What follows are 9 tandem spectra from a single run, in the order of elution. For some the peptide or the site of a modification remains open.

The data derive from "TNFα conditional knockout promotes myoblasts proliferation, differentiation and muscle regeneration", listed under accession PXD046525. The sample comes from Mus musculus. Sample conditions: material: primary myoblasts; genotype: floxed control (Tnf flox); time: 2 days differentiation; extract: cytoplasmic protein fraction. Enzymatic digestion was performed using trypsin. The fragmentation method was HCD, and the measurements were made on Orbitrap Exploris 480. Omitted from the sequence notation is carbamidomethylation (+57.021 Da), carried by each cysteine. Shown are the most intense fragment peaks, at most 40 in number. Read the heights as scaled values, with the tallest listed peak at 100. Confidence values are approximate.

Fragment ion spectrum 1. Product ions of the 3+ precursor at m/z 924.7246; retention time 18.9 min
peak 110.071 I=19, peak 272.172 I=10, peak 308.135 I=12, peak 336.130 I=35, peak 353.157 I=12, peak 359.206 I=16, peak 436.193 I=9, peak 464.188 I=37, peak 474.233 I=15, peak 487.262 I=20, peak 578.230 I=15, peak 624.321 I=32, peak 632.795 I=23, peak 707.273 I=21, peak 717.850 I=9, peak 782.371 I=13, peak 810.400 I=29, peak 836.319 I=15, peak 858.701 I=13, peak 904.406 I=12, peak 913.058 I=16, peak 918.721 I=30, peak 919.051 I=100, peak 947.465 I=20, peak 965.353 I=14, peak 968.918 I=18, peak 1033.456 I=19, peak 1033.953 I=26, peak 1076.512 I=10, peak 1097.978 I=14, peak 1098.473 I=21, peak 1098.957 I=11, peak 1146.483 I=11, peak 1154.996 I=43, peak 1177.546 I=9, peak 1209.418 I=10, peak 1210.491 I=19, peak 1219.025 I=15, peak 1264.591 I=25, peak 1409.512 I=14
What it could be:
- [-17.0265]-QSHQNEEEEDEAVSTEHWHQSPR (99%)
Monoisotopic mass: 2771.1444 Da
Precursor error: +2.7 ppm
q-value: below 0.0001
Explained peaks: 110.071 imm H, 272.172 y2, 308.135 a3, 336.130 b3, 353.157 internal SHQ, 359.206 y3, 436.193 a4, 464.188 b4, 474.233 y7^2, 487.262 y4, 578.230 b5, 624.321 y5, 632.795 y10^2, 707.273 b6, 717.850 y12^2, 782.371 y13^2, 810.400 y6, 836.319 b7, 858.701 y21^3, 904.406 y15^2, 918.721 prec-18^3, 919.051 prec-17^3, 947.465 y7, 965.353 b8, 968.918 y16^2, 1033.456 y17^2, 1033.953 y17^2 iso1, 1076.512 y8, 1097.978 y18^2, 1098.473 y18^2 iso1, 1146.483 y19-17^2, 1154.996 y19^2, 1177.546 y9, 1209.418 b10, 1210.491 y20-17^2, 1219.025 y20^2, 1264.591 y10, 1409.512 b12

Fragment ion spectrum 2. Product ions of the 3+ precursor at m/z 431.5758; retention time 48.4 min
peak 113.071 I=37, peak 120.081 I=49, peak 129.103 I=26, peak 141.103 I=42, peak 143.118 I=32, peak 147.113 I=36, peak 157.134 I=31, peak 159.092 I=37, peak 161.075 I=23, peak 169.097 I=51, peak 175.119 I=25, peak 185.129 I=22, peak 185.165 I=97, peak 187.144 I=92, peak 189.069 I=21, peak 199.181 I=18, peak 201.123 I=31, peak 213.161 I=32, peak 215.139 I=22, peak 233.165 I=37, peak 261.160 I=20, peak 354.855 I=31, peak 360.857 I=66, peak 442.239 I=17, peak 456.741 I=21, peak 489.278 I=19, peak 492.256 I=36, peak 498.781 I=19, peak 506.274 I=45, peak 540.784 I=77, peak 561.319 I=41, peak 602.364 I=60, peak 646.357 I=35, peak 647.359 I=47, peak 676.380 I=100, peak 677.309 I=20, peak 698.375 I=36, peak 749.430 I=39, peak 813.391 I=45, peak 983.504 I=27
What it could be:
- VLPAVDHSIWR (99%)
Monoisotopic mass: 1291.7037 Da
Precursor error: +1.4 ppm
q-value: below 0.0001
Explained peaks: 159.092 imm W, 175.119 y1, 185.165 a2, 213.161 b2, 360.857 y9^3, 456.741 y7^2, 492.256 y8^2, 540.784 y9^2, 561.319 y4, 698.375 y5, 813.391 y6, 983.504 y8

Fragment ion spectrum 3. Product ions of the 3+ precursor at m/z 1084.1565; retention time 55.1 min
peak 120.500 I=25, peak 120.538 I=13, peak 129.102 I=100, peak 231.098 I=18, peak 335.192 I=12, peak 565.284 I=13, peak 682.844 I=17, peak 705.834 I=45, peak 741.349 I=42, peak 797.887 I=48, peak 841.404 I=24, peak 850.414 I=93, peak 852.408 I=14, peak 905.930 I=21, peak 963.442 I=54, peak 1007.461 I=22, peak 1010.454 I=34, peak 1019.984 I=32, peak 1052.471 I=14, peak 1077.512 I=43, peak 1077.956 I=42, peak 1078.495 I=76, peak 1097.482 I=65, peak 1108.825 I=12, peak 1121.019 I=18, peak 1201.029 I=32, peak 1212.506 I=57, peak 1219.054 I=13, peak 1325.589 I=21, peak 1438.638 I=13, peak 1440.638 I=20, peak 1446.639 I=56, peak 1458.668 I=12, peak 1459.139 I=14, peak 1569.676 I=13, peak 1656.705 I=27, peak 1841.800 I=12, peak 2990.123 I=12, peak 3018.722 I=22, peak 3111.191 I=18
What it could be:
- TEKPDQDRDPIDALSEDLDSCPSTTETSK (99%)
Monoisotopic mass: 3249.4467 Da
Precursor error: +0.3 ppm
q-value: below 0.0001
Explained peaks: 129.102 y1-18, 231.098 b2, 335.192 y3, 565.284 y5, 705.834 b12^2, 741.349 b13^2, 797.887 b14^2, 841.404 b15^2, 850.414 y8, 905.930 b16^2, 963.442 b17^2, 1007.461 y27^3, 1010.454 y9, 1019.984 b18^2, 1077.512 b19^2, 1078.495 prec-17^3, 1097.482 y10, 1121.019 b20^2, 1201.029 b21^2, 1212.506 y11, 1219.054 y22^2, 1325.589 y12, 1440.638 y13, 1446.639 y26^2, 1569.676 y14, 1656.705 y15

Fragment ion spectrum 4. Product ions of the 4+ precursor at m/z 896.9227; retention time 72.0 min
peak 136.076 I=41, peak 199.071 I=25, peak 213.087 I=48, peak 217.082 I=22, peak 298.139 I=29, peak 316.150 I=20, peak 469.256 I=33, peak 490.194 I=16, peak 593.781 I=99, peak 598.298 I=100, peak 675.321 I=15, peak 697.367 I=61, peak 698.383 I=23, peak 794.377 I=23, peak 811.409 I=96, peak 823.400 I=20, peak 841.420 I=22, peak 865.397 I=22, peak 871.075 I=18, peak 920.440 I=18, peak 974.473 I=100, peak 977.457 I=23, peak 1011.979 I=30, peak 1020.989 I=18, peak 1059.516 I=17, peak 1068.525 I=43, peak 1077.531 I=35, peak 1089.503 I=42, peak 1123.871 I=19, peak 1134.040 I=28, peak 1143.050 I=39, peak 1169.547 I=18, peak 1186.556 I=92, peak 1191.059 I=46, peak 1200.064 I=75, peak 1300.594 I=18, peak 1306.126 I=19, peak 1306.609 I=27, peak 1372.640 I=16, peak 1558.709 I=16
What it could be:
- ESVLQFHPQANIEAHHDSIMNPDYNVEFFR (90%)
Monoisotopic mass: 3583.6579 Da
Precursor error: +1.1 ppm
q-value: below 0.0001
Explained peaks: 136.076 imm Y, 199.071 b2-18, 213.087 internal PD, 217.082 b2, 298.139 b3-18, 316.150 b3, 469.256 y3, 490.194 internal NPDY, 593.781 y9^2, 598.298 y4, 697.367 y5, 794.377 y6-17, 811.409 y6, 841.420 b7, 871.075 b23^3, 974.473 y7, 977.457 b17^2, 1011.979 b18-18^2, 1020.989 b18^2, 1068.525 b19-18^2, 1077.531 b19^2, 1089.503 y8, 1134.040 b20-18^2, 1143.050 b20^2, 1186.556 y9, 1191.059 b21-18^2, 1200.064 b21^2, 1300.594 y10, 1372.640 y23^2, 1558.709 b27^2

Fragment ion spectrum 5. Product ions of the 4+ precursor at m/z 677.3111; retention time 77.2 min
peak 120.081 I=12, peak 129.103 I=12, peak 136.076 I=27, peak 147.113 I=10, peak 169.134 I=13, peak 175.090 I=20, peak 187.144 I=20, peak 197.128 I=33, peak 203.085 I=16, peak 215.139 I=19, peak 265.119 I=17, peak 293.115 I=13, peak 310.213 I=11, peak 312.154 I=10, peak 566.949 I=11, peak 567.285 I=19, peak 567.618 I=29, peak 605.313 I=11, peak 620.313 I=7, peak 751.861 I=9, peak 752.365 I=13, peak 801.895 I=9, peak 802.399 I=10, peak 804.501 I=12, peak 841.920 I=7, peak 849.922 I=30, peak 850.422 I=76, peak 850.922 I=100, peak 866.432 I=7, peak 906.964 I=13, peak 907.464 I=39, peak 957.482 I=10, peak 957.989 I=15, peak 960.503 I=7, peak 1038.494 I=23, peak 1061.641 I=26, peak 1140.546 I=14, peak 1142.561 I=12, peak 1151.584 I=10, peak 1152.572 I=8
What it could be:
- MADLCFLVQHYDLAYSCYHTAK (60%)
Explained peaks: 120.081 imm F, 129.103 y1-18, 136.076 imm Y, 147.113 y1, 175.090 a2, 203.085 b2

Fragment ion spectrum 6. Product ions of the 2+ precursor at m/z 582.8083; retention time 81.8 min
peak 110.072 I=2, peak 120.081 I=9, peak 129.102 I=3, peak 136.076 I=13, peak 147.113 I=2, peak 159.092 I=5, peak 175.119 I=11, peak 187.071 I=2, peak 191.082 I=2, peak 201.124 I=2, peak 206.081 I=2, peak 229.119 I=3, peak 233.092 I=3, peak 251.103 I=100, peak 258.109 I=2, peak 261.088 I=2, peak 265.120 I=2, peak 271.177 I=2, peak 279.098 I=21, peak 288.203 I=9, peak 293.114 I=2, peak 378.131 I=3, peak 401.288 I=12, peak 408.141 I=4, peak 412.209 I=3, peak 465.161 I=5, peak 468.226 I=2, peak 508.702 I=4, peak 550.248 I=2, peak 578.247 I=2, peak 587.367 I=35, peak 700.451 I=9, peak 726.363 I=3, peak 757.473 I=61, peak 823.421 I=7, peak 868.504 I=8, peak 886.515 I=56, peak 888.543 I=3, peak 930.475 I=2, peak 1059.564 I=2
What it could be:
- DYEGLWILR (99%)
Monoisotopic mass: 1163.5975 Da
Precursor error: +3.9 ppm
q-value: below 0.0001
Explained peaks: 136.076 imm Y, 159.092 imm W, 175.119 y1, 187.071 internal EG, 251.103 a2, 261.088 b2-18, 265.120 internal YE-28, 271.177 y2-17, 279.098 b2, 288.203 y2, 293.114 internal YE, 401.288 y3, 408.141 b3, 465.161 b4, 550.248 a5, 578.247 b5, 587.367 y4, 700.451 y5, 757.473 y6, 868.504 y7-18, 886.515 y7

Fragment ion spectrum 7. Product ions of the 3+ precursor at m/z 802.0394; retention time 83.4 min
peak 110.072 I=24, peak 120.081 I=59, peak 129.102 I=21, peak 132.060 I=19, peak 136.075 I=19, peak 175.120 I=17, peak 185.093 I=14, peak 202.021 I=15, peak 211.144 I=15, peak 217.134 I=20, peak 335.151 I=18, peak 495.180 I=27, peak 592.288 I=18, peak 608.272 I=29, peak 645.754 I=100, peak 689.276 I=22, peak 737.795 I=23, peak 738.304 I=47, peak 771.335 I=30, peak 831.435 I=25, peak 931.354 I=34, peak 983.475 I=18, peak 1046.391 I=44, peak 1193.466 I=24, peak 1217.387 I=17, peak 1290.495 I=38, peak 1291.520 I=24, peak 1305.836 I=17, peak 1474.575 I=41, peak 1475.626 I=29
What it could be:
- FLQNSLGAVPSPFDCYLCCR (99%)
Monoisotopic mass: 2403.0810 Da
Precursor error: +6.4 ppm
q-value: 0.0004
Explained peaks: 120.081 imm F, 136.075 imm Y, 175.120 y1, 185.093 internal PS, 335.151 y2, 495.180 y3, 608.272 y4, 645.754 y9^2, 689.276 y10^2, 737.795 y11^2, 771.335 y5, 831.435 b8, 931.354 y6, 1046.391 y7, 1193.466 y8, 1290.495 y9, 1474.575 y11

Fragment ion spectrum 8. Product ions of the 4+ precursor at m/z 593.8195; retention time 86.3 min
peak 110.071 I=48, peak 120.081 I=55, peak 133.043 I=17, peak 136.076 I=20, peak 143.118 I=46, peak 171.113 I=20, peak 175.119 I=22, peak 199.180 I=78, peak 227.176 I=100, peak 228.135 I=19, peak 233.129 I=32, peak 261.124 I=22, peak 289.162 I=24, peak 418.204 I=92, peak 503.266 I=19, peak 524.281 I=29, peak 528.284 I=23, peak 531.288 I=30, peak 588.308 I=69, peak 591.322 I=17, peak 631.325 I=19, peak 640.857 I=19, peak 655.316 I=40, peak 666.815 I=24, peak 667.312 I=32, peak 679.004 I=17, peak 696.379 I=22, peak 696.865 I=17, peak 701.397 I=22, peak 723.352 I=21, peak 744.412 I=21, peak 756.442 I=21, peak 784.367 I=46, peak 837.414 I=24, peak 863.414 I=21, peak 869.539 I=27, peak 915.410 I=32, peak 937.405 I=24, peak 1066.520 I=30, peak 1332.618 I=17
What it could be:
- LILPYVELDLHSYDLGIENR (90%)
Monoisotopic mass: 2371.2424 Da
Precursor error: +2.8 ppm
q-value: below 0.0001
Explained peaks: 110.071 imm H, 136.076 imm Y, 143.118 internal LG-28, 171.113 internal LG, 175.119 y1, 199.180 a2, 227.176 b2, 233.129 internal PY-28, 261.124 internal PY, 289.162 y2, 418.204 y3, 531.288 y4, 588.308 y5, 701.397 y6, 837.414 y14^2, 1066.520 y9

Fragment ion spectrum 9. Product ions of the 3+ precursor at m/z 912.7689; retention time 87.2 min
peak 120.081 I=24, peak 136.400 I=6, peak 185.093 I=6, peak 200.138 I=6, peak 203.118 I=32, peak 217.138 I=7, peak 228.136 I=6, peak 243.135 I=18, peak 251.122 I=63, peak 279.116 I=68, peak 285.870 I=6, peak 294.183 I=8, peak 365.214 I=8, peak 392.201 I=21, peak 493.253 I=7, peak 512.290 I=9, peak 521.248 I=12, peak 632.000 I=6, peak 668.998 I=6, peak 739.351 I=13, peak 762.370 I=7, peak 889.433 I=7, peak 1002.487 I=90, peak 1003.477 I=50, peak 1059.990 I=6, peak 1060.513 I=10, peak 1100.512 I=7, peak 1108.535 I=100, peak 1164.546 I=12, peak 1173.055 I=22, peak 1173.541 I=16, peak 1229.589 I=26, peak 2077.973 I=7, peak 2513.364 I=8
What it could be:
- FMLEPDPECRPDIFQVSYFAFK (90%)
Monoisotopic mass: 2735.2764 Da
Precursor error: +3.1 ppm
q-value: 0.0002
Explained peaks: 120.081 imm F, 200.138 internal QV-28, 228.136 internal QV, 243.135 internal LE, 251.122 a2, 279.116 b2, 294.183 y2, 365.214 y3, 392.201 b3, 512.290 y4, 521.248 b4, 762.370 y6, 889.433 y14^2, 1002.487 y16^2, 1059.990 y17^2, 1108.535 y18^2, 1164.546 y19-17^2, 1173.055 y19^2, 1229.589 y20^2